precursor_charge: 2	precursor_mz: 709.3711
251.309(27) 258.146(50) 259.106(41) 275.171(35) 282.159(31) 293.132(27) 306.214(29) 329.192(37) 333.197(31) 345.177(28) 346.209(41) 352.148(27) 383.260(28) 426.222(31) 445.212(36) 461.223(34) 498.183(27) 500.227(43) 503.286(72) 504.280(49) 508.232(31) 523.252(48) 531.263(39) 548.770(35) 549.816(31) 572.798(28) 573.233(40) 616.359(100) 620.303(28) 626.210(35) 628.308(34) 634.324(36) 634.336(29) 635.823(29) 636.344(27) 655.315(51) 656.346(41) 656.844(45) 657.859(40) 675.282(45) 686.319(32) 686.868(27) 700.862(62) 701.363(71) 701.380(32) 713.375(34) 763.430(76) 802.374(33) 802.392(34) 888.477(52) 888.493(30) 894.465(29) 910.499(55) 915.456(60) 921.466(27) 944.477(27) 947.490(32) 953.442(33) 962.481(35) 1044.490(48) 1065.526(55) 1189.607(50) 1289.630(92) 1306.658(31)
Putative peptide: KTDYFFLEVQK
Match probability: 99%
Mods: none
Molecular formula: C68H100N14O19
Calculated monoisotopic mass: 1416.7289 Da
Precursor error: -0.9 ppm
Backbone bonds with an ion: 8 of 10
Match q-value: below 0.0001
From protein: Zinc finger ZZ-type and EF-hand domain-containing protein 1 (ZZEF1, O43149)
Position in protein: 2491-2501
Measured neutral mass: 1416.728 Da
Order not shown by the fragments: T2-D3, Q10-K11
Ion assignments:
251.309(27) [unassigned] 258.146(50) [y2-NH3+] 259.106(41) [unassigned] 275.171(35) [y2+] 282.159(31) [unassigned] 293.132(27) [unassigned] 306.214(29) [unassigned] 329.192(37) [unassigned] 333.197(31) [unassigned] 345.177(28) [b3+] 346.209(41) [unassigned] 352.148(27) [unassigned] 383.260(28) [unassigned] 426.222(31) [unassigned] 445.212(36) [unassigned] 461.223(34) [unassigned] 498.183(27) [unassigned] 500.227(43) [unassigned] 503.286(72) [y4+] 504.280(49) [unassigned] 508.232(31) [b4+] 523.252(48) [unassigned] 531.263(39) [unassigned] 548.770(35) [unassigned] 549.816(31) [unassigned] 572.798(28) [unassigned] 573.233(40) [int. DYFF] 616.359(100) [y5+] 620.303(28) [unassigned] 626.210(35) [unassigned] 628.308(34) [unassigned] 634.324(36) [unassigned] 634.336(29) [unassigned] 635.823(29) [unassigned] 636.344(27) [unassigned] 655.315(51) [b5+] 656.346(41) [unassigned] 656.844(45) [unassigned] 657.859(40) [unassigned] 675.282(45) [unassigned] 686.319(32) [unassigned] 686.868(27) [unassigned] 700.862(62) [precursor-NH3++] 701.363(71) [precursor-NH3++ isotope] 701.380(32) [unassigned] 713.375(34) [unassigned] 763.430(76) [y6+] 802.374(33) [b6+] 802.392(34) [unassigned] 888.477(52) [unassigned] 888.493(30) [unassigned] 894.465(29) [unassigned] 910.499(55) [y7+] 915.456(60) [b7+] 921.466(27) [unassigned] 944.477(27) [unassigned] 947.490(32) [unassigned] 953.442(33) [unassigned] 962.481(35) [unassigned] 1044.490(48) [b8+] 1065.526(55) [unassigned] 1189.607(50) [unassigned] 1289.630(92) [y10+] 1306.658(31) [unassigned]

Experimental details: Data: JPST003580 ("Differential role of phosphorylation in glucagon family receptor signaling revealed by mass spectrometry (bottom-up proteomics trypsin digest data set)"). Sample from Homo sapiens. Recorded for this sample: strain: FreeStyle 293-F; material: cells; treatment: vehicle (DMSO); time: 10 min. The digestion used trypsin.